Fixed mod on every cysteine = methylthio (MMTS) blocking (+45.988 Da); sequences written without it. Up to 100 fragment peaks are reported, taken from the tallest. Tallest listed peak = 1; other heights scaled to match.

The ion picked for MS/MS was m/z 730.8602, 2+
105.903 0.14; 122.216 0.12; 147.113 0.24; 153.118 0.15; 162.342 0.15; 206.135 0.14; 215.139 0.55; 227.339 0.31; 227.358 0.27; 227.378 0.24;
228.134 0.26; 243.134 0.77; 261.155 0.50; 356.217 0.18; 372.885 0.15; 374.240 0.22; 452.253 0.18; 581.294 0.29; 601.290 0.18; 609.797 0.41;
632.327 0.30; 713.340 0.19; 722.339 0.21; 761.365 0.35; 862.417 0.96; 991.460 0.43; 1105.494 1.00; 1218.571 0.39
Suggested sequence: ELLNETEEEINK
Assignment confidence: 0.99
Mods: none | Calculated monoisotopic mass: 1459.7042 Da | Explained intensity: 80% | Cleavages seen: 9 of 11 | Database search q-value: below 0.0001 | Measured neutral mass: 1459.706 Da | Stretches of unproven order: E1-L2
Matched peaks: {"147.113": "y1", "215.139": "a2", "228.134": "internal-LN", "243.134": "b2", "261.155": "y2", "356.217": "b3", "374.240": "y3", "452.253": "b4-H2O", "581.294": "b5-H2O", "601.290": "y10-NH3²⁺", "609.797": "y10²⁺", "632.327": "y5", "722.339": "precursor-NH3²⁺", "761.365": "y6", "862.417": "y7", "991.460": "y8", "1105.494": "y9", "1218.571": "y10"}

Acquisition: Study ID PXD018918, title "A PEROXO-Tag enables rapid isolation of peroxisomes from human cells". Origin (species): Homo sapiens. The sample: strain: HEK293T; material: whole-cell lysate; extract: none (whole-cell digest); pool: Control-PEROXO and HA-PEROXO cells combined, high pH fractionated. Proteolysis: trypsin. Recorded on Q Exactive HF-X.